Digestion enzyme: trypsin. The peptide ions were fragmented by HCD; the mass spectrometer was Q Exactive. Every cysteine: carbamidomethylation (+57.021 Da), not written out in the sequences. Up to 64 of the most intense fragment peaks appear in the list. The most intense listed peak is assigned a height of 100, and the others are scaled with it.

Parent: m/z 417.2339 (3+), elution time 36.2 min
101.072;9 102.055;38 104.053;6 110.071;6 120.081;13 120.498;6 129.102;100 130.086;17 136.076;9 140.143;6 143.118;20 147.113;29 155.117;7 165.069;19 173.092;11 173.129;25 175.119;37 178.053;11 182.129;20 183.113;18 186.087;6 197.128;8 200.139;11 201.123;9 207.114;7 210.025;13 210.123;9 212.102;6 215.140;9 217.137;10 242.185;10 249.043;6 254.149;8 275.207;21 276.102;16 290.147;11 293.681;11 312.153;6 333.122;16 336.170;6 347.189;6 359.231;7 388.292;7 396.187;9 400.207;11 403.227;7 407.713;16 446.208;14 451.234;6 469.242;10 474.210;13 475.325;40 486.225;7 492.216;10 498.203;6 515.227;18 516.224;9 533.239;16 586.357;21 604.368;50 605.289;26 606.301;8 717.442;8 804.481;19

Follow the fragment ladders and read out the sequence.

Precursor at m/z 417.2339 and 3+, hence neutral mass 1248.680 Da.

y series read C-terminus first; origin at water plus a proton (19.018):
y1 147.113: +128.095 = K
y2 275.207: +128.094 = K
y3 388.292: +113.085 = L/I
y4 475.325: +87.033 = S
y5 604.368: +129.043 = E
y7 804.481: +200.113 = a gap that could be L/I + S, or T + V
Between the last y ion and the whole peptide (MH+): 445.21 = residues left unassigned

b-ion series, N-terminus onward, starting at 1.007 (a proton):
b2 276.102: +275.095 = a gap that could be M(+15.99) + Q
b3 333.122: +57.020 = G
b4 446.208: +113.086 = L/I
b5 533.239: +87.031 = S

Joining the ladders at b 533.239 and y 604.368: 113.09 = L/I

The steps fix [275.095]GLSLESLKK, where a mass stands for residues that they leave open. Leu and Ile weigh the same, so both are written L.

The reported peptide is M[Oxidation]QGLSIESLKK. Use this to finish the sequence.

M[Oxidation]Q weighs 275.094, for the gap of 275.095.
Whole peptide: calculated 1248.675 Da, measured 1248.680.

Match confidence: 0.99
Peak annotations: imm(Q) 101.07 | imm(E) 102.06 | imm(M) 104.05 | y1-H2O 129.10 | y1-NH3 130.09 | y1 147.11 | b2-CH4SO 212.10 | y2 275.21 | b2 276.10 | y5-H2O^2+ 293.68 | b3 333.12 | y6^2+ 359.23 | y3 388.29 | b4 446.21 | b5-CH4SO 469.24 | y4 475.33 | b5-H2O 515.23 | b5 533.24 | y5-H2O 586.36 | y5 604.37 | y7 804.48